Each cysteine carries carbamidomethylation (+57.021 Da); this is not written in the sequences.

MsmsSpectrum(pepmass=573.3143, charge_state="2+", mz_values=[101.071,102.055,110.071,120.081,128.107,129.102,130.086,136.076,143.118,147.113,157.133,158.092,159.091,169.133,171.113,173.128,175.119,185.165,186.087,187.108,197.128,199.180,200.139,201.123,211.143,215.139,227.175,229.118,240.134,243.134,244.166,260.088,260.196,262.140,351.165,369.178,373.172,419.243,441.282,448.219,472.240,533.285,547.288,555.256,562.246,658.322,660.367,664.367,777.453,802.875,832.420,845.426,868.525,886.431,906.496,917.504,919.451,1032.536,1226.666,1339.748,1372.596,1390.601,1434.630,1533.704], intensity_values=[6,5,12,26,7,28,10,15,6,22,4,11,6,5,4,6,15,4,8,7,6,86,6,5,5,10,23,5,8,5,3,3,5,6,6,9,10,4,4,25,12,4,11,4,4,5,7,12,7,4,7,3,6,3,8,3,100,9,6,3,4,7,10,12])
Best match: LISGDIVWDK
Est. probability: 99%
Modifications: none | Calculated mass: 1144.6128 Da | Precursor error: +1.1 ppm | Cleavages seen: 8 of 9 | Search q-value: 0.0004 | Neutral mass: 1144.614 Da | Order not fixed by the main ion series: G4-D5
Ions assigned:
- y1-H2O, 129.102
- y1-NH3, 130.086
- y1, 147.113
- imm W, 159.091
- int. IS-CO, 173.128
- a2, 199.180
- int. IS, 201.123
- b2, 227.175
- int. DI, 229.118
- int. SGD, 260.088
- y2, 262.140
- int. ISGD, 373.172
- y3, 448.219
- y4, 547.288
- y5, 660.367
- y7, 832.420
- y8, 919.451
- y9, 1032.536

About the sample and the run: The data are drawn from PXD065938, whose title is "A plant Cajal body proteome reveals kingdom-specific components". The biological material was derived from Nicotiana benthamiana. Experimental condition: material: leaf nuclear fractions and isolated Cajal bodies; extract: fluorescence-activated sorted nuclei and particles, crosslink reversed; method: label-free, Orbitrap Exploris 480, top20 HCD; pooled peak list. The digestion used trypsin. Multiply charged fragments may be listed at their singly charged m/z, since the data were charge-deconvoluted.